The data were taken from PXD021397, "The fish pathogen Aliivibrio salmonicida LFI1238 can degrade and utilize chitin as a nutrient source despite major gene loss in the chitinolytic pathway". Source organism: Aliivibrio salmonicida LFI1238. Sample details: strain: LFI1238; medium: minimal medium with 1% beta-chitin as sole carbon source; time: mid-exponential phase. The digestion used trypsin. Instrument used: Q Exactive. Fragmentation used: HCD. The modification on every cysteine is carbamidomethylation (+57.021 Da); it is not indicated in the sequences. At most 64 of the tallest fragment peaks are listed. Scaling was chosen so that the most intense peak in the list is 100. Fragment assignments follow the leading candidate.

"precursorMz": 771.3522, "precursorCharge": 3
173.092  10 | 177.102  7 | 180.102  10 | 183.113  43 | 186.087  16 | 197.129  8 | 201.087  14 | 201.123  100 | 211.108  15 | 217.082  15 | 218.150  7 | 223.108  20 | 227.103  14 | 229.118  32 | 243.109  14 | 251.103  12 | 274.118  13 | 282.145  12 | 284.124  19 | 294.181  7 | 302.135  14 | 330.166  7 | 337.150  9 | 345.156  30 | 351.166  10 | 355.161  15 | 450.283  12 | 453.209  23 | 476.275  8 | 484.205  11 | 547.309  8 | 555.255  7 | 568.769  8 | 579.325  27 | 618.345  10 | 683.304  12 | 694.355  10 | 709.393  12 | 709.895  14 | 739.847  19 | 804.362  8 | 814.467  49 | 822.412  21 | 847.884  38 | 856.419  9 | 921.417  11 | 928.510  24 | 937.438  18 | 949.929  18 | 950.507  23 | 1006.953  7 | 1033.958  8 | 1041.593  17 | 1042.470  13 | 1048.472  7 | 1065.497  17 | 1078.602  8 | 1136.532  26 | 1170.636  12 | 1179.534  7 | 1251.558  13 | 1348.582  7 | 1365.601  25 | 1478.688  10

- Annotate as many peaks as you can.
  294.181 y2 +FK | 450.283 y3 +R | 579.325 y4 +E | 694.355 y5 +D | 822.412 y6 +Q | 937.438 y7 +D | 1065.497 y8 +Q | 1136.532 y9 +A | 568.769 y9++ | 1251.558 y10 +D | 1365.601 y11 +N | 683.304 y11++ | 1478.688 y12 +L | 739.847 y12++ | 804.362 y13++ +E | 847.884 y14++ +S | 921.417 y15++ +F | 949.929 y16++ +G | 1006.953 y17++ +N | 1042.470 y18++ +A | 229.118 b2 +EV | 1048.472 y8-NH3 | 1348.582 y11-NH3 | 1033.958 y18-NH3++ | 211.108 b2-H2O | 282.145 b3-H2O | 453.209 b5-H2O | 201.123 a2 | 186.087 AN internal | 217.082 SE internal | 243.109 ANG internal | 330.166 SEL internal

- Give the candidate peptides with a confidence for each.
  EVANGFSELNDAQDQDERFK, high, 99%
Apparently also in the isolation window: EATAELNPVAATEVK/2 at m/z 771.90, with 201.087 b2 | 302.135 b3 | 547.309 y5 | 618.345 y6 | 814.467 y8 | 928.510 y9 | 1041.593 y10 | 1170.636 y11